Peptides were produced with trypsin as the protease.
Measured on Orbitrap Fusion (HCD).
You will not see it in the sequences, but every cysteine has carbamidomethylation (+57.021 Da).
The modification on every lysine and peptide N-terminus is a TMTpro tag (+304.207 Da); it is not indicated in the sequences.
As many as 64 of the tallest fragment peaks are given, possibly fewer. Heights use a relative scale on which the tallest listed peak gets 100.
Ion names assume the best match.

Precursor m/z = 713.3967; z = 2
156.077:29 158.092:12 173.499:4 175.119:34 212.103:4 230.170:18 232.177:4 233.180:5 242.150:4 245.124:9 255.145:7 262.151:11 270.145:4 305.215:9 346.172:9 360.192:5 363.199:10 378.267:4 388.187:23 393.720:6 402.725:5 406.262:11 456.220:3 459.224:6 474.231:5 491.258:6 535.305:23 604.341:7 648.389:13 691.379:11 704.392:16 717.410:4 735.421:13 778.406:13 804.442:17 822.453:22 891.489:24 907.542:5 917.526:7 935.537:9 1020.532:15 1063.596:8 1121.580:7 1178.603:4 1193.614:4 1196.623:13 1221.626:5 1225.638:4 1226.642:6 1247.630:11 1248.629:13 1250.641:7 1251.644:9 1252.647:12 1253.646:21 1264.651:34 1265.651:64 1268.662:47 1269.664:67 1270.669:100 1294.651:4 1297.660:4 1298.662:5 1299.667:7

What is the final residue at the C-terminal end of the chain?
R, that is, arginine.

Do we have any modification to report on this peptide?
None to report.

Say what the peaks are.
y1 +R (175.119), y2 +S (262.151), y3 +T (363.199), y4 +Q (491.258), y5 +L (604.341), y6 +S (691.379), y7 +S (778.406), y8 +L (891.489), y9 +E (1020.532), b1 +T (406.262), b2 +E (535.305), b3 +L (648.389), b4 +S (735.421), b5 +S (822.453), b6 +L (935.537), b7 +Q (1063.596), y1-NH3 (158.092), y2-NH3 (245.124), y3-NH3 (346.172), y4-NH3 (474.231), b4-H2O (717.410), b5-H2O (804.442), b6-H2O (917.526), a1 (378.267), a6 (907.542), precursor-H2O²⁺ (704.392), whole tag (305.215)

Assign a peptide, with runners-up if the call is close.
TELSSLQTSR (confident, 99%)